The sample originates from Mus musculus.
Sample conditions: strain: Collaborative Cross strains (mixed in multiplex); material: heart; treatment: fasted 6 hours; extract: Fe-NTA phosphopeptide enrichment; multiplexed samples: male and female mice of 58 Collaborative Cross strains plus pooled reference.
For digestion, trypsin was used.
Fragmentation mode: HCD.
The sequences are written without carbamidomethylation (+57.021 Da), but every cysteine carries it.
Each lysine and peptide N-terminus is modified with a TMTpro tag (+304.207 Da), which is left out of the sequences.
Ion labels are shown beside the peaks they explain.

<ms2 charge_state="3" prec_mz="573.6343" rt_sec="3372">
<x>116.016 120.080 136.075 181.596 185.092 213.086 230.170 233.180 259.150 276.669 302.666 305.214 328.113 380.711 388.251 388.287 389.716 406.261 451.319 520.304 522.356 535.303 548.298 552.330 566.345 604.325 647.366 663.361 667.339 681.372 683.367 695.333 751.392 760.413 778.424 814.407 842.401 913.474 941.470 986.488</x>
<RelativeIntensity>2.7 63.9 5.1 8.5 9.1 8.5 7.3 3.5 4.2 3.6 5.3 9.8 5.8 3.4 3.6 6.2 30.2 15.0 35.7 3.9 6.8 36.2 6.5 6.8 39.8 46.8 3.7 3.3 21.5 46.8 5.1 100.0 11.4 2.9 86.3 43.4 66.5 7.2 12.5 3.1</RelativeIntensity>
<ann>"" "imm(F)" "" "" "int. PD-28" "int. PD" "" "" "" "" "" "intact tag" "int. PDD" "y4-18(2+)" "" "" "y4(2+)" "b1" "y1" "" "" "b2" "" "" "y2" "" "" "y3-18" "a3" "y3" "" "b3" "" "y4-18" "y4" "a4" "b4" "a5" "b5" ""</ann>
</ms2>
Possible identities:
  TECFVPDDK (almost certain)
Error: -1.8 ppm
Intensity explained: 82%
Bond coverage: 8 of 8
Source protein: Myosin-6 (Myh6, Q02566)
Protein positions: 35-43
Organism: Mus musculus
Neutral mass: 1717.881 Da
Stretches of unproven order: none